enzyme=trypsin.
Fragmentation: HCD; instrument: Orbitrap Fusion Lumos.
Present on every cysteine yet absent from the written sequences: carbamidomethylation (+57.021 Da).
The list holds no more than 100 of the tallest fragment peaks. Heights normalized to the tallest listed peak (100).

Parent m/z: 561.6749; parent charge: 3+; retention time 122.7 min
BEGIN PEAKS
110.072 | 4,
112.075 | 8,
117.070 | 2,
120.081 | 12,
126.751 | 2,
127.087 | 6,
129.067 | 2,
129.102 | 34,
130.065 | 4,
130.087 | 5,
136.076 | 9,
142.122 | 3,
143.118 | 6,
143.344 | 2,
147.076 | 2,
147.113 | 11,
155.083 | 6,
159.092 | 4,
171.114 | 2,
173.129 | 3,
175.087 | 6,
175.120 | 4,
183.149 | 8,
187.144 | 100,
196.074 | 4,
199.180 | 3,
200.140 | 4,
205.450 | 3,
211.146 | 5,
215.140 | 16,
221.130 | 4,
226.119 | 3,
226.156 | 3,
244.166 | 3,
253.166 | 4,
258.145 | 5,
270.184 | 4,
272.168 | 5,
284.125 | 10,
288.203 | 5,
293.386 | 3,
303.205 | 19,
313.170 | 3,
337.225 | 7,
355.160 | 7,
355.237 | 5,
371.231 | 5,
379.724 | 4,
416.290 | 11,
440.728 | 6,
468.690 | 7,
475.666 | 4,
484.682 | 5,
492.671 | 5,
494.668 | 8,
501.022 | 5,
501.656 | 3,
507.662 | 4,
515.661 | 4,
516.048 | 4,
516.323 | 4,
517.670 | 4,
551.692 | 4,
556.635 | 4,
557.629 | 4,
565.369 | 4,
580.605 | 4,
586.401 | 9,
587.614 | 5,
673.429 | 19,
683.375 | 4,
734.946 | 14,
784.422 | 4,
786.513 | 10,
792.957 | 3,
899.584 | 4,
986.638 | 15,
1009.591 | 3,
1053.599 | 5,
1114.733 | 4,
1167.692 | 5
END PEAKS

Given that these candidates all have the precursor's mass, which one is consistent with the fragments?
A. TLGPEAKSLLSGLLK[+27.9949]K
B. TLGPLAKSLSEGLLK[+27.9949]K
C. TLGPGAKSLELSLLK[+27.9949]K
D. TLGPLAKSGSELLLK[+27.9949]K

Final answer: A, TLGPEAKSLLSGLLK[+27.9949]K. The counts of b and y ions that match are 12 for A, 6 for B, 5 for C and 5 for D.

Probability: 0.90
Assigned peaks:
m/z 187.144: a2
m/z 129.102: y1-H2O
m/z 673.429: y6
m/z 303.205: y2
m/z 215.140: b2
m/z 986.638: y9
m/z 734.946: y14++
m/z 147.113: y1
m/z 416.290: y3
m/z 284.125: GPE internal
m/z 786.513: y7
m/z 586.401: y5
m/z 127.087: GP-CO internal
m/z 155.083: GP internal
m/z 143.118: LG-CO internal
m/z 130.087: y1-NH3
m/z 258.145: LSG internal
m/z 371.231: LLSG internal
m/z 272.168: b3
m/z 200.140: AK internal
m/z 784.422: b8
m/z 270.184: LK[+27.9949] internal
m/z 899.584: y8
m/z 1114.733: y10
m/z 244.166: a3
m/z 171.114: LG internal